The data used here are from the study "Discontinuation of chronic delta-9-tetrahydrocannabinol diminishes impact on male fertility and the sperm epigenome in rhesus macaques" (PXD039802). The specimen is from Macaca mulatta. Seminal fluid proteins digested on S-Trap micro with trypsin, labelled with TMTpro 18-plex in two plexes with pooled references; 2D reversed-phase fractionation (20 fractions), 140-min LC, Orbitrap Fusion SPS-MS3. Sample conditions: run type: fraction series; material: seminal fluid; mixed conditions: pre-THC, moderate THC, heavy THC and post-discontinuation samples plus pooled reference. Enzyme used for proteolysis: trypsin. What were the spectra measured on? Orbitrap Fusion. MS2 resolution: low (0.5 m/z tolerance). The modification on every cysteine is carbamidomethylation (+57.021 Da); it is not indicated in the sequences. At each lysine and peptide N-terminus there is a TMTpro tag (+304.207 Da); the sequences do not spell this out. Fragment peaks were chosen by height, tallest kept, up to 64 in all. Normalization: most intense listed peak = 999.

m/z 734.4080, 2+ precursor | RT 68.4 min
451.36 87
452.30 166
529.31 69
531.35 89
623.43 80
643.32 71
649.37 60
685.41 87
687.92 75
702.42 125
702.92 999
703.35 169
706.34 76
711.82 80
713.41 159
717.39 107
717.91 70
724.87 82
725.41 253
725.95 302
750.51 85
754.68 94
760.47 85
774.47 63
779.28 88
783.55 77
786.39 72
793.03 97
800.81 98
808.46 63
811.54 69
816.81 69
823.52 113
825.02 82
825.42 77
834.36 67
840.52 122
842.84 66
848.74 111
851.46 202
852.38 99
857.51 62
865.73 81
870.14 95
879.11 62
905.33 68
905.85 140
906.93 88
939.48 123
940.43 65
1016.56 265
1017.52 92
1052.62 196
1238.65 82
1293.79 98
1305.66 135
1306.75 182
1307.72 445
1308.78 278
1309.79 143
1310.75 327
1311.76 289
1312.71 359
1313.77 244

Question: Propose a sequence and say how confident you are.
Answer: FGNCGVILQR (confidence 0.99)

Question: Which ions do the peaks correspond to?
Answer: 1016.56 y9, 725.41 prec-H2O²⁺, 1052.62 b7, 452.30 b1, 939.48 b6, 840.52 b5, 1293.79 b9, 1017.52 y9 13C, 685.41 y6, 623.43 b3, 783.55 b4, 529.31 y4, 940.43 b6 13C

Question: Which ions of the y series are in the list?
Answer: y4, y6 and y9.

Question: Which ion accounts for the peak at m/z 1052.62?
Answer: Peak m/z 1052.62 -> b7: the first 7 residues (FGNCGVI), charge 1+.

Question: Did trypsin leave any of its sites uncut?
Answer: None.

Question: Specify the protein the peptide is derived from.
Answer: Disintegrin and metalloproteinase domain-containing protein 20-like (LOC114679594, A0A5F8A3L0), residues 543 to 552.